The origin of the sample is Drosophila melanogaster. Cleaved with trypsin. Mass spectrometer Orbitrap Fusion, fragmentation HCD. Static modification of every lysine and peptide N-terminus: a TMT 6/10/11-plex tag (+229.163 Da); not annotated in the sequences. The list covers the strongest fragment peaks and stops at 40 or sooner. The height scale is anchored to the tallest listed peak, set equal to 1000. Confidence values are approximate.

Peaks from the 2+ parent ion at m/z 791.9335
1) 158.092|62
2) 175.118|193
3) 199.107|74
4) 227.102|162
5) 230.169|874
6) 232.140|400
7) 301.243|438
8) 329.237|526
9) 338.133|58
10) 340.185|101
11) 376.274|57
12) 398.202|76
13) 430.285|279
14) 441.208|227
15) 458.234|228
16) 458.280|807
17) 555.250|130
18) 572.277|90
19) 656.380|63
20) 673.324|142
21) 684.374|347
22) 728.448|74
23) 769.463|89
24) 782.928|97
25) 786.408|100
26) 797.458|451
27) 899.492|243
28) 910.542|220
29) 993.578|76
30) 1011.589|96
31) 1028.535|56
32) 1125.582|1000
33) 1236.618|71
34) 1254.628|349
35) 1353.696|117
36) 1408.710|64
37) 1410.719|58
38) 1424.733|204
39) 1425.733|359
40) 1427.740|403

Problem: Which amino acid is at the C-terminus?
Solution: R (arginine).

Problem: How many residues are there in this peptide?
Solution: Number of residues: 12.

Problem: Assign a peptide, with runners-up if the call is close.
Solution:
1. VEPELITNPEGR: 99%

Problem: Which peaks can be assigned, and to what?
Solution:
y1 175.12
y2 232.14
y4 458.23
y5 572.28
y6 673.32
y7 786.41
y8 899.49
y9 1028.54
y10 1125.58
y11 1254.63
b1 329.24
b2 458.28
b4 684.37
b5 797.46
b6 910.54
b7 1011.59
y1-17 158.09
y4-17 441.21
y5-17 555.25
y11-18 1236.62
b7-18 993.58
a1 301.24
a2 430.29
a4 656.38
a5 769.46
prec-18^2 782.93
internal EP-28 199.11
internal EP 227.10
internal PEL 340.19
tag ion 230.17